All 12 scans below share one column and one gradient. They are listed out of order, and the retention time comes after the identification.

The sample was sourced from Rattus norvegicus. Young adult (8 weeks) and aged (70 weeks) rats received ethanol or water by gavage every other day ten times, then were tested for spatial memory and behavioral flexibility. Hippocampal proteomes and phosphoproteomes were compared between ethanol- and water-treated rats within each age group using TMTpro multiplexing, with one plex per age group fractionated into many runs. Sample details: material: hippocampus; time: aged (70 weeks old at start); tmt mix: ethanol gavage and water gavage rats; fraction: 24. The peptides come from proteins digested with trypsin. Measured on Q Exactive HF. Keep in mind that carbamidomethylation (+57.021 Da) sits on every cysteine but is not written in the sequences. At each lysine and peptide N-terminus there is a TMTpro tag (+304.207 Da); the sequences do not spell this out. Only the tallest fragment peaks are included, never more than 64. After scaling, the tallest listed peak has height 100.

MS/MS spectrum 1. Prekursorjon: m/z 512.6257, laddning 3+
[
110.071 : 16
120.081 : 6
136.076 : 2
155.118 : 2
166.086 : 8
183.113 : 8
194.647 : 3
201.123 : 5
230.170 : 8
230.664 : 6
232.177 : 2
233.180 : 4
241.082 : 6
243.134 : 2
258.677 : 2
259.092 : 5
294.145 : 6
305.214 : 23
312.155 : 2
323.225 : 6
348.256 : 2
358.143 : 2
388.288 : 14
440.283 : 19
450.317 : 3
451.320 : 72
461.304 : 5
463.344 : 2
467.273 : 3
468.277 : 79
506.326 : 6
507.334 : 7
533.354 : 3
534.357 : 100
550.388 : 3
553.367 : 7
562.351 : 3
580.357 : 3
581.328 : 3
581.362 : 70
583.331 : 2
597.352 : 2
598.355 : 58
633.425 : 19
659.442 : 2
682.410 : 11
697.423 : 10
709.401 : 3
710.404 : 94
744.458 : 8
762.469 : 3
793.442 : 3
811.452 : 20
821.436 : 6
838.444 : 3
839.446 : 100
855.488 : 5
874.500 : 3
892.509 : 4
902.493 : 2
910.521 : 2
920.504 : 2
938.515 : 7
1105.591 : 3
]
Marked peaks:
| m/z | ion |
|---|---|
| 451.320 | y1 +K |
| 598.355 | y2 +M(+15.99) |
| 697.423 | y3 +V |
| 468.277 | b1 +Y |
| 581.362 | b2 +L |
| 710.404 | b3 +E |
| 839.446 | b4 +E |
| 938.515 | b5 +V |
| 534.357 | y2-CH4SO |
| 581.328 | y2-NH3 |
| 633.425 | y3-CH4SO |
| 762.469 | y4-CH4SO |
| 821.436 | b4-H2O |
| 920.504 | b5-H2O |
| 440.283 | a1 |
| 553.367 | a2 |
| 682.410 | a3 |
| 811.452 | a4 |
| 910.521 | a5 |
| 241.082 | internal EE-H2O |
| 243.134 | internal LE |
| 259.092 | internal EE |
| 136.076 | immonium Y |
| 305.214 | whole tag |
Leading candidate: YLEEVM(+15.99)K (confidence 99%)
Retention time: 56.6 min

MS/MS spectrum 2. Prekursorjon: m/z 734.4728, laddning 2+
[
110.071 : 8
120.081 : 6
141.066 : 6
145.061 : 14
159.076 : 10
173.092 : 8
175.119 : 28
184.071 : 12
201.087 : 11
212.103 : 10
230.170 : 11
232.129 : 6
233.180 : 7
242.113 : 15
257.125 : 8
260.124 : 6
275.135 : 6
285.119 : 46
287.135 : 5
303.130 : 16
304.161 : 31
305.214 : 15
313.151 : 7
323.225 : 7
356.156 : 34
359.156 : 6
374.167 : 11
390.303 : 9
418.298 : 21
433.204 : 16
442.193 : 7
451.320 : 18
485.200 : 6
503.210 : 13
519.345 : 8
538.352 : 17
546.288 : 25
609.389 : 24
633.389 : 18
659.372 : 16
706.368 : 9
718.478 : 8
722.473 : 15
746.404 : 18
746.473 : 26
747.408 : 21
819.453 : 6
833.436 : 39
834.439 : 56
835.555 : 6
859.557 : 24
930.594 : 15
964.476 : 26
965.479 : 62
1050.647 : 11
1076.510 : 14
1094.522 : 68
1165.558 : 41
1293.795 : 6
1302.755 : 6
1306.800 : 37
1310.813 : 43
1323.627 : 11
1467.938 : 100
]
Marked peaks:
| m/z | ion |
|---|---|
| 451.320 | y1 +K |
| 538.352 | y2 +S |
| 609.389 | y3 +A |
| 722.473 | y4 +L |
| 835.555 | y5 +L |
| 1050.647 | y7 +TN |
| 418.298 | b1 +L |
| 519.345 | b2 +T |
| 633.389 | b3 +N |
| 746.473 | b4 +L |
| 859.557 | b5 +L |
| 930.594 | b6 +A |
| 390.303 | a1 |
| 718.478 | a4 |
| 1467.938 | p |
| 305.214 | whole tag |
Leading candidate: LTNLLASK (confidence 99%)
Retention time: 75.5 min

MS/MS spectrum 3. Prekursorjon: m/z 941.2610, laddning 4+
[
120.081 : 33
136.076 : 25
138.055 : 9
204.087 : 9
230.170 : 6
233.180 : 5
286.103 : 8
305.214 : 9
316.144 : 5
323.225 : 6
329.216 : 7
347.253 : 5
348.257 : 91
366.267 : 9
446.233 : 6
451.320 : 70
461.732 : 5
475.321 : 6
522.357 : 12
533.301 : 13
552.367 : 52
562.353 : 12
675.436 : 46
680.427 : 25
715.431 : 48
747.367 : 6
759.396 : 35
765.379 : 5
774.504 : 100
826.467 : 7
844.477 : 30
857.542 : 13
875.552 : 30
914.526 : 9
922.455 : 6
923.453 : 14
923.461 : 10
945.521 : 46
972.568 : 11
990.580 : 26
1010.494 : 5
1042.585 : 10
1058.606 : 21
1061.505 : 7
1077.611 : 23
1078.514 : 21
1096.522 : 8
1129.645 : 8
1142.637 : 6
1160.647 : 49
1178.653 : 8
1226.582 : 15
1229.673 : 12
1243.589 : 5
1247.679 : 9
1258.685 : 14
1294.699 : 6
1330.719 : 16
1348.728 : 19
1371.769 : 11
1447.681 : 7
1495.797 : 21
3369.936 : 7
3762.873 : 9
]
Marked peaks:
| m/z | ion |
|---|---|
| 451.320 | y1 +K |
| 552.367 | y2 +T |
| 715.431 | y3 +Y |
| 844.477 | y4 +E |
| 945.521 | y5 +T |
| 1058.606 | y6 +I |
| 1129.645 | y7 +A |
| 1258.685 | y8 +E |
| 1371.769 | y9 +I |
| 475.321 | b2 +AV |
| 562.353 | b3 +S |
| 675.436 | b4 +L |
| 774.504 | b5 +V |
| 875.552 | b6 +T |
| 990.580 | b7 +D |
| 1077.611 | b8 +S |
| 1178.653 | b9 +T |
| 826.467 | y4-H2O |
| 857.542 | b6-H2O |
| 972.568 | b7-H2O |
| 1160.647 | b9-H2O |
| 1247.679 | b10-H2O |
| 1348.728 | b11-H2O |
| 1495.797 | b12-H2O |
| 348.257 | a1 |
| 120.081 | immonium F |
| 136.076 | immonium Y |
| 305.214 | whole tag |
Leading candidate: AVSLVTDSTSTFLSQTTYALIEAITEYTK (confidence 99%)
Retention time: 108.4 min

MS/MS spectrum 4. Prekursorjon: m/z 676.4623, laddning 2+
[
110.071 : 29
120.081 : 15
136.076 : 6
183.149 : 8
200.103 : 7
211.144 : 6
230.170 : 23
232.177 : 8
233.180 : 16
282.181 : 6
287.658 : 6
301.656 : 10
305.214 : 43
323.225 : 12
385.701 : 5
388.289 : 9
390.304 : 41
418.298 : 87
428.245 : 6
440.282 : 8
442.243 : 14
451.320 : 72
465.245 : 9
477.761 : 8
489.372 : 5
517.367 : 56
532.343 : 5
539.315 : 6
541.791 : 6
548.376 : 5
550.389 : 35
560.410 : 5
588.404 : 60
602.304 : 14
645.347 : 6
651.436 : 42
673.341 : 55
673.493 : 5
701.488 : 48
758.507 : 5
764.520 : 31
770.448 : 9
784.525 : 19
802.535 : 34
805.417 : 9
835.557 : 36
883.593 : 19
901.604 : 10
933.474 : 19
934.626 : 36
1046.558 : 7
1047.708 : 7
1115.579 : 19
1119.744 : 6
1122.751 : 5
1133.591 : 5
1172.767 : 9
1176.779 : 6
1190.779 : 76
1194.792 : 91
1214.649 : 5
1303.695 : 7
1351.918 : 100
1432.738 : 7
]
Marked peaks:
| m/z | ion |
|---|---|
| 451.320 | y1 +K |
| 550.389 | y2 +V |
| 651.436 | y3 +T |
| 764.520 | y4 +L |
| 835.557 | y5 +A |
| 934.626 | y6 +V |
| 418.298 | b1 +I |
| 517.367 | b2 +V |
| 588.404 | b3 +A |
| 701.488 | b4 +L |
| 802.535 | b5 +T |
| 901.604 | b6 +V |
| 784.525 | b5-H2O |
| 883.593 | b6-H2O |
| 390.304 | a1 |
| 489.372 | a2 |
| 560.410 | a3 |
| 673.493 | a4 |
| 1351.918 | p |
| 305.214 | whole tag |
Leading candidate: IVALTVK (confidence 99%)
Retention time: 71.8 min

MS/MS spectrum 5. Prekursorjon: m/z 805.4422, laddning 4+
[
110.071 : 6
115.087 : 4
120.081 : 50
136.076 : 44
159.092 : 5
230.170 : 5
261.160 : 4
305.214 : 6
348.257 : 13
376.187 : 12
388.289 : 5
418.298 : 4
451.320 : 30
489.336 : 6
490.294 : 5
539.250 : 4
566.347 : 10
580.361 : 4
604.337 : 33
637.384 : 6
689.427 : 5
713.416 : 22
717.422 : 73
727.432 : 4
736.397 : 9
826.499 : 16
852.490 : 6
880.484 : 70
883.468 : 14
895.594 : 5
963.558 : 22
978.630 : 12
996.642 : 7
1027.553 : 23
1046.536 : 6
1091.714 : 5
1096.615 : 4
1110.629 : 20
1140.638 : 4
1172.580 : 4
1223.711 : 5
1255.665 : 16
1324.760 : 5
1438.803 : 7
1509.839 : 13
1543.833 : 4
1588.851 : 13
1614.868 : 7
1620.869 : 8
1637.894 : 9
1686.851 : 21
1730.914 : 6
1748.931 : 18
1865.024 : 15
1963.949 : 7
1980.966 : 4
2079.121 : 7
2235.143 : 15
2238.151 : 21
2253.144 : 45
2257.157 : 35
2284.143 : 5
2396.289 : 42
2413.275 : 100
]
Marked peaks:
| m/z | ion |
|---|---|
| 451.320 | y1 +K |
| 566.347 | y2 +D |
| 713.416 | y3 +F |
| 826.499 | y4 +L |
| 963.558 | y5 +H |
| 1110.629 | y6 +F |
| 1223.711 | y7 +I |
| 1324.760 | y8 +T |
| 1438.803 | y9 +N |
| 1509.839 | y10 +A |
| 1637.894 | y11 +Q |
| 1865.024 | y13 +VQ |
| 2079.121 | y15 +DV |
| 1096.615 | y16^2+ +L |
| 490.294 | b2 +NA |
| 604.337 | b3 +N |
| 717.422 | b4 +L |
| 880.484 | b5 +Y |
| 1027.553 | b6 +F |
| 1140.638 | b7 +L |
| 1255.665 | b8 +D |
| 1620.869 | y11-NH3 |
| 1748.931 | y12-NH3 |
| 689.427 | a4 |
| 852.490 | a5 |
| 261.160 | internal FL |
| 376.187 | internal FLD |
| 539.250 | internal YFLD |
| 110.071 | immonium H |
| 120.081 | immonium F |
| 136.076 | immonium Y |
| 305.214 | whole tag |
Leading candidate: NANLYFLDVVQQANTIFHLFDK (confidence 99%)
Retention time: 106.0 min

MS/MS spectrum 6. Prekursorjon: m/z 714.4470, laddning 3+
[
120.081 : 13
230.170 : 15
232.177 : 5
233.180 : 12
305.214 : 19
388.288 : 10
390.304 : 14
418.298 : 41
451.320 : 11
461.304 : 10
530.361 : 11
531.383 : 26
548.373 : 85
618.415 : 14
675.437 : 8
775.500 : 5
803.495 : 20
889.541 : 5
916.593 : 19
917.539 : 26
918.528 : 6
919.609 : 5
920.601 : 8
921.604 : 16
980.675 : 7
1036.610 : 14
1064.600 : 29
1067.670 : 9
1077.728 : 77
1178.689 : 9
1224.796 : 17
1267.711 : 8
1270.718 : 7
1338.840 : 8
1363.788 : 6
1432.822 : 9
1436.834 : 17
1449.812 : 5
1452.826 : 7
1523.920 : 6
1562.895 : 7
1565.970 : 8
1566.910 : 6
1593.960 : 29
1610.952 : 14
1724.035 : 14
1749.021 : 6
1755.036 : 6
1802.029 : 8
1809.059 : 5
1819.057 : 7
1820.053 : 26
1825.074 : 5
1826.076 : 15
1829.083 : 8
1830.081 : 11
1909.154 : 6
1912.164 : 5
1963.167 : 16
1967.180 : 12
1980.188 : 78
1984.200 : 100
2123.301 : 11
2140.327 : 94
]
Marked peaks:
| m/z | ion |
|---|---|
| 451.320 | y1 +K |
| 548.373 | y2 +P |
| 980.675 | y3 +K |
| 1077.728 | y4 +P |
| 1224.796 | y5 +F |
| 1338.840 | y6 +N |
| 1523.920 | y8 +GQ |
| 1610.952 | y9 +S |
| 1724.035 | y10 +I |
| 418.298 | b1 +I |
| 531.383 | b2 +I |
| 618.415 | b3 +S |
| 675.437 | b4 +G |
| 803.495 | b5 +Q |
| 917.539 | b6 +N |
| 1064.600 | b7 +F |
| 1593.960 | b9 +PK |
| 530.361 | y2-H2O |
| 390.304 | a1 |
| 775.500 | a5 |
| 889.541 | a6 |
| 1036.610 | a7 |
| 1565.970 | a9 |
| 120.081 | immonium F |
| 305.214 | whole tag |
Leading candidate: IISGQNFPKPK (confidence 99%)
Retention time: 58.8 min

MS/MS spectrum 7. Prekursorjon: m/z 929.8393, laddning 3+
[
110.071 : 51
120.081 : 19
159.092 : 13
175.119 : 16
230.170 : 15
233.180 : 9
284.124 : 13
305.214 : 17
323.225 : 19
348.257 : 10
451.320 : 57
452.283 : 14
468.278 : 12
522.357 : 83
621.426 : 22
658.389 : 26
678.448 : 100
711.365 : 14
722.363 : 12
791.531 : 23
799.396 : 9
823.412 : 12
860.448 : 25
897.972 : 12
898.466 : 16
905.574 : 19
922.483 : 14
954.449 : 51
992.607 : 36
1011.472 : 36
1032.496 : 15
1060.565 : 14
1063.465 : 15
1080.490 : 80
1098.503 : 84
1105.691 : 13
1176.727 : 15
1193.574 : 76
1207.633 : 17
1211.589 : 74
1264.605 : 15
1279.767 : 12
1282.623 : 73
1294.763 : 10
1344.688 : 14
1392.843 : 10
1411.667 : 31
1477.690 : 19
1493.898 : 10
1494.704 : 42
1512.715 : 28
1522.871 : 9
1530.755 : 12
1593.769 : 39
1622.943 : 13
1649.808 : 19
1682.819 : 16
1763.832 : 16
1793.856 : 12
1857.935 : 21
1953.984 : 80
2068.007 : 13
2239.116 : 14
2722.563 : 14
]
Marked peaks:
| m/z | ion |
|---|---|
| 451.320 | y1 +K |
| 522.357 | y2 +A |
| 621.426 | y3 +V |
| 678.448 | y4 +G |
| 791.531 | y5 +L |
| 905.574 | y6 +N |
| 992.607 | y7 +S |
| 1105.691 | y8 +I |
| 1176.727 | y9 +A |
| 468.278 | b1 +Y |
| 711.365 | b3 +EN |
| 954.449 | b5 +NE |
| 1011.472 | b6 +G |
| 1098.503 | b7 +S |
| 1211.589 | b8 +L |
| 1282.623 | b9 +A |
| 1411.667 | b10 +E |
| 1512.715 | b11 +T |
| 1682.819 | b13 +VA |
| 1080.490 | b7-H2O |
| 1193.574 | b8-H2O |
| 1264.605 | b9-H2O |
| 1494.704 | b11-H2O |
| 1593.769 | b12-H2O |
| 305.214 | whole tag |
Leading candidate: YENNEGSLAETVAISNLGVAK (confidence 99%)
Retention time: 83.9 min

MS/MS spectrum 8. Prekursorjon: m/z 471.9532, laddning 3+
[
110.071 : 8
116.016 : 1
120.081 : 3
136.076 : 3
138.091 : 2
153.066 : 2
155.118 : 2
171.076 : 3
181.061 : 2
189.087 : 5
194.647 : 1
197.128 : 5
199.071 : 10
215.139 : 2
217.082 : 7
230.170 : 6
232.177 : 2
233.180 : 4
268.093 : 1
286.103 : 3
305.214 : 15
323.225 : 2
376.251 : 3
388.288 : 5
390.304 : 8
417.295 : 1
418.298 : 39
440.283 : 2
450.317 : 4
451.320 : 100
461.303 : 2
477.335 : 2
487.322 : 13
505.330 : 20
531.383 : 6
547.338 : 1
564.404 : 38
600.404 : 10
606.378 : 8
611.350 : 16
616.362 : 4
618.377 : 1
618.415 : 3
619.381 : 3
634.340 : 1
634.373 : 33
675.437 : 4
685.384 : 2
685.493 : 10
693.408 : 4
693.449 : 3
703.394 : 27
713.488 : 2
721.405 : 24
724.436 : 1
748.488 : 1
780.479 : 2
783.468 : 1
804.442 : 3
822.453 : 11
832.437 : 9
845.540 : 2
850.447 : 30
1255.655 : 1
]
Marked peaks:
| m/z | ion |
|---|---|
| 451.320 | y1 +K |
| 564.404 | y2 +L |
| 693.449 | y3 +E |
| 780.479 | y4 +S |
| 418.298 | b1 +L |
| 505.330 | b2 +S |
| 634.373 | b3 +E |
| 721.405 | b4 +S |
| 850.447 | b5 +E |
| 675.437 | y3-H2O |
| 487.322 | b2-H2O |
| 616.362 | b3-H2O |
| 703.394 | b4-H2O |
| 832.437 | b5-H2O |
| 390.304 | a1 |
| 477.335 | a2 |
| 606.378 | a3 |
| 693.408 | a4 |
| 822.453 | a5 |
| 189.087 | internal SE-CO |
| 199.071 | internal SE-H2O |
| 217.082 | internal SE |
| 305.214 | whole tag |
Leading candidate: LSESELK (confidence 99%)
Retention time: 52.0 min

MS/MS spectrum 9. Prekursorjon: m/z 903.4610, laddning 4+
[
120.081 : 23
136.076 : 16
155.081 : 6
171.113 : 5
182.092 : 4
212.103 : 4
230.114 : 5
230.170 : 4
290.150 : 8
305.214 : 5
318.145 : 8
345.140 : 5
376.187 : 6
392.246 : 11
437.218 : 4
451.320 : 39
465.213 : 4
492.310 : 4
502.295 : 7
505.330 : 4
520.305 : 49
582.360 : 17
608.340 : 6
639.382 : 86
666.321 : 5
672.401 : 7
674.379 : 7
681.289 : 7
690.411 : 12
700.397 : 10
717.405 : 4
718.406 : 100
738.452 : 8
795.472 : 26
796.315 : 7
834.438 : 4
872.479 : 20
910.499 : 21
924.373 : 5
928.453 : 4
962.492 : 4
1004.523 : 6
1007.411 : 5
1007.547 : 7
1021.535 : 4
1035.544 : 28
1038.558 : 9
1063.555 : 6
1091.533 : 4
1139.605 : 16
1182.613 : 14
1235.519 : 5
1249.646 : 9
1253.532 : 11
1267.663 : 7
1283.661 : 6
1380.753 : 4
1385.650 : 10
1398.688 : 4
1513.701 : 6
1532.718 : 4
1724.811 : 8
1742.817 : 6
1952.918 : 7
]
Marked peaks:
| m/z | ion |
|---|---|
| 451.320 | y1 +K |
| 582.360 | y2 +M |
| 639.382 | y3 +G |
| 738.452 | y4 +V |
| 795.472 | y5 +G |
| 910.499 | y6 +D |
| 1038.558 | y7 +Q |
| 1139.605 | y8 +T |
| 1267.663 | y9 +Q |
| 1380.753 | y10 +L |
| 392.246 | b1 +S |
| 520.305 | b2 +Q |
| 718.406 | b4 +PT |
| 872.479 | b6 +PG |
| 1035.544 | b7 +Y |
| 1182.613 | b8 +F |
| 1283.661 | b9 +T |
| 1398.688 | b10 +D |
| 1513.701 | b11 +D |
| 1742.817 | b13 +QT |
| 1021.535 | y7-NH3 |
| 1249.646 | y9-H2O |
| 502.295 | b2-H2O |
| 700.397 | b4-H2O |
| 1724.811 | b13-H2O |
| 1952.918 | b15-H2O |
| 492.310 | a2 |
| 690.411 | a4 |
| 1007.547 | a7 |
| 155.081 | internal PG |
| 212.103 | internal QT-H2O |
| 230.114 | internal QT |
| 318.145 | internal PGY |
| 345.140 | internal DQT |
| 376.187 | internal LDF |
| 465.213 | internal PGYF |
| 681.289 | internal PGYFTD |
| 120.081 | immonium F |
| 136.076 | immonium Y |
| 305.214 | whole tag |
Leading candidate: SQPTPGYFTDDQTLDFLLQTQDGVGMK (confidence 99%)
Retention time: 99.4 min

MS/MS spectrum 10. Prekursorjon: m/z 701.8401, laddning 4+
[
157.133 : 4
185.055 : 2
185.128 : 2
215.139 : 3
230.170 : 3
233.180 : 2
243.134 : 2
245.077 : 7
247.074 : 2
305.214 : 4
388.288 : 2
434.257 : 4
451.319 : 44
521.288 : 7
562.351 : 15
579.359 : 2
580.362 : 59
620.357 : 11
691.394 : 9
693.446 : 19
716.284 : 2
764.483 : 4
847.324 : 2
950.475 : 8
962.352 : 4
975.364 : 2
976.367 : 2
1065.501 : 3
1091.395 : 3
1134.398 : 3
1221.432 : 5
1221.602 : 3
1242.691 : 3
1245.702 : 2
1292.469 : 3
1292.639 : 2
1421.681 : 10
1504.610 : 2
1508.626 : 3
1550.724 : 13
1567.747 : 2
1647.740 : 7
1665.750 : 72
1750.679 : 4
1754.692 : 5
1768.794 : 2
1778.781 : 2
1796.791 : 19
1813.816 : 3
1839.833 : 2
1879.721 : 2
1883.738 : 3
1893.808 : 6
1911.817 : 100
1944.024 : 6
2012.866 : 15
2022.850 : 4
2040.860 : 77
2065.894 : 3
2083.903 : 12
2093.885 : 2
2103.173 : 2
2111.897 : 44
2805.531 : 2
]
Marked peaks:
| m/z | ion |
|---|---|
| 451.319 | y1 +K |
| 580.362 | y2 +E |
| 693.446 | y3 +L |
| 764.483 | y4 +A |
| 434.257 | b1 +E |
| 521.288 | b2 +S |
| 620.357 | b3 +V |
| 691.394 | b4 +A |
| 950.475 | b7 +SGD |
| 1065.501 | b8 +D |
| 1221.602 | b9 +R |
| 1292.639 | b10 +A |
| 1421.681 | b11 +E |
| 1550.724 | b12 +E |
| 1665.750 | b13 +D |
| 1796.791 | b14 +M |
| 1911.817 | b15 +D |
| 2040.860 | b16 +E |
| 2111.897 | b17 +A |
| 562.351 | y2-H2O |
| 1647.740 | b13-H2O |
| 1778.781 | b14-H2O |
| 1893.808 | b15-H2O |
| 2022.850 | b16-H2O |
| 2093.885 | b17-H2O |
| 1768.794 | a14 |
| 2012.866 | a16 |
| 2083.903 | a17 |
| 157.133 | internal AL-CO |
| 185.128 | internal AL |
| 215.139 | internal LE-CO |
| 243.134 | internal LE |
| 245.077 | internal ED |
| 247.074 | internal DM |
| 305.214 | whole tag |
Leading candidate: ESVASGDDRAEEDMDEALEK (confidence 99%)
Retention time: 57.3 min

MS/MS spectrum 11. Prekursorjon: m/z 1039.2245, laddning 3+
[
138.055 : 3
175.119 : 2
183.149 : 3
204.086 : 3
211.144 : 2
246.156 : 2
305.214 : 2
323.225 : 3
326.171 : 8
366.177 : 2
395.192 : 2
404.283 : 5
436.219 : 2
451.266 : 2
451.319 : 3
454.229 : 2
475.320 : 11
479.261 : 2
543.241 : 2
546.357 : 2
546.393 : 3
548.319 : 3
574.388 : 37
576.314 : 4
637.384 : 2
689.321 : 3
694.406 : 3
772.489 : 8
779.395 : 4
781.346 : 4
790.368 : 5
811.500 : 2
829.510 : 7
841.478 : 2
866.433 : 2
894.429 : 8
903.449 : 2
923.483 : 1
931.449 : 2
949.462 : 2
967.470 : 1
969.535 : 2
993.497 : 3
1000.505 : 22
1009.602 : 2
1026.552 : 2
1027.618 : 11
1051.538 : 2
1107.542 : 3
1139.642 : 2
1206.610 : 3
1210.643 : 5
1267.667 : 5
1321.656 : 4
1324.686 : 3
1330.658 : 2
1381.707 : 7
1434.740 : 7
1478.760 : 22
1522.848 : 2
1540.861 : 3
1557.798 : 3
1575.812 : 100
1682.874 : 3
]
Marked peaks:
| m/z | ion |
|---|---|
| 175.119 | y1 +R |
| 246.156 | y2 +A |
| 689.321 | y6 |
| 790.368 | y7 +T |
| 903.449 | y8 +L |
| 1000.505 | y9 +P |
| 1210.643 | y11 +PL |
| 1267.667 | y12 +G |
| 1324.686 | y13 +G |
| 1381.707 | y14 +G |
| 1478.760 | y15 +P |
| 1575.812 | y16 +P |
| 404.283 | b1 +V |
| 475.320 | b2 +A |
| 574.388 | b3 +V |
| 772.489 | b5 +PT |
| 829.510 | b6 +G |
| 1027.618 | b8 +PT |
| 1540.861 | b13 |
| 1557.798 | y16-H2O |
| 931.449 | y19-NH3^2+ |
| 811.500 | b6-H2O |
| 1009.602 | b8-H2O |
| 1522.848 | b13-H2O |
| 546.393 | a3 |
| 183.149 | internal PL-CO |
| 211.144 | internal PL |
| 326.171 | internal PLD |
| 366.177 | internal PPGGG |
| 454.229 | internal PTGPT |
| 479.261 | internal PGGGPL |
| 305.214 | whole tag |
Leading candidate: VAVPTGPTPLDSTPPGGGPLPLTGQEEAR (confidence 99%)
Likely co-fragmented peptide: GSDCGIVNVNIPTSGAEIGGAFGGEK/3 at m/z 1038.87, with y1 451.319, y3 637.384, y4 694.406, b5 781.346, y5 841.478, b6 894.429, y7 969.535, b7 993.497, y8 1026.552, b8 1107.542, y9 1139.642, b9 1206.610
Retention time: 85.0 min

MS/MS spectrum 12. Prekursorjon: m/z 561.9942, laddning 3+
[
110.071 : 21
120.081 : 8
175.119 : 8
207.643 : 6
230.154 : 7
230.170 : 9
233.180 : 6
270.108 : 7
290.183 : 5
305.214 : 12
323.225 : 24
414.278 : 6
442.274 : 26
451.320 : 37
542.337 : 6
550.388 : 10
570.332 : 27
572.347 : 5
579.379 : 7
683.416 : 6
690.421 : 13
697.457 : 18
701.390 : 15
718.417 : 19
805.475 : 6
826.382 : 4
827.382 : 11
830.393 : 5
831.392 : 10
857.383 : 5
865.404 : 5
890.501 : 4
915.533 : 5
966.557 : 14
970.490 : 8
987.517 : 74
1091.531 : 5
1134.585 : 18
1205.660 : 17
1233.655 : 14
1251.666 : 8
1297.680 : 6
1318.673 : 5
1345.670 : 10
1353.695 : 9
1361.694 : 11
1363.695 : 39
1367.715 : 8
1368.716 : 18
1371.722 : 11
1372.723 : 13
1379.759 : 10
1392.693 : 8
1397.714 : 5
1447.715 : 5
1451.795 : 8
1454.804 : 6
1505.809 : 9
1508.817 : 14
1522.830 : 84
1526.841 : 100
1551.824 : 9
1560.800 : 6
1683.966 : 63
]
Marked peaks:
| m/z | ion |
|---|---|
| 451.320 | y1 +K |
| 550.388 | y2 +V |
| 697.457 | y3 +F |
| 966.557 | y6 +PGD |
| 718.417 | b3 +RQE |
| 987.517 | b6 +PGD |
| 1134.585 | b7 +F |
| 1233.655 | b8 +V |
| 572.347 | b2-NH3 |
| 701.390 | b3-NH3 |
| 970.490 | b6-NH3 |
| 690.421 | a3 |
| 1205.660 | a8 |
| 1683.966 | p |
| 270.108 | internal PGD |
| 120.081 | immonium F |
| 305.214 | whole tag |
Leading candidate: RQEPGDFVK (confidence 99%)
Retention time: 36.7 min